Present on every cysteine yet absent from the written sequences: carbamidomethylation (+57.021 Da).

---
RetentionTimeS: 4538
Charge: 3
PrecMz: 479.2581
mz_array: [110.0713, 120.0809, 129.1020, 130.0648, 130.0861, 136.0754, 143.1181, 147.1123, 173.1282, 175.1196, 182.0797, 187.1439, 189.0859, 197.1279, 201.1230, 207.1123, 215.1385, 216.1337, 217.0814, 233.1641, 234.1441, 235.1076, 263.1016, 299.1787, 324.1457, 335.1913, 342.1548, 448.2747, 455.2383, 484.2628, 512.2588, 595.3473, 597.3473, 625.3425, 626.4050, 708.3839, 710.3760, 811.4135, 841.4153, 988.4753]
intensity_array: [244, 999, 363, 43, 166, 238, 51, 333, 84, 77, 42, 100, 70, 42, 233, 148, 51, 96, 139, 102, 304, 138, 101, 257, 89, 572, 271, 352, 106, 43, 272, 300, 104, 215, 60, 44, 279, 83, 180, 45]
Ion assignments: 147.1123 [y1], 234.1441 [y2], 335.1913 [y3], 448.2747 [y4], 595.3473 [y5], 710.3760 [y6], 811.4135 [y7], 342.1548 [b3], 455.2383 [b4], 512.2588 [b5], 625.3425 [b6], 841.4153 [b8], 129.1020 [y1-H2O], 130.0861 [y1-NH3], 216.1337 [y2-H2O], 324.1457 [b3-H2O], 708.3839 [b7-H2O], 484.2628 [a5], 597.3473 [a6], 187.1439 [int IT-CO], 189.0859 [int TS], 197.1279 [int IT-H2O], 215.1385 [int IT], 217.0814 [int TD], 235.1076 [int DF-CO], 263.1016 [int DF], 110.0713 [Imm-H], 120.0809 [Imm-F]
Shortlist:
#1 GFHIGITDFITSK | 0.99
PTMs: none | Protein: Ebony (100679908, A0A7M7GEG5) | Position in protein: 604-616 | Organism: Nasonia vitripennis | Precursor neutral mass: 1434.752 Da

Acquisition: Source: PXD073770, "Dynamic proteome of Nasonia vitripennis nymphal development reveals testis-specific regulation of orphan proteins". Sample source (organism): Nasonia vitripennis. The protein sample was treated with trypsin for digestion. The mass spectrometer was Q Exactive HF.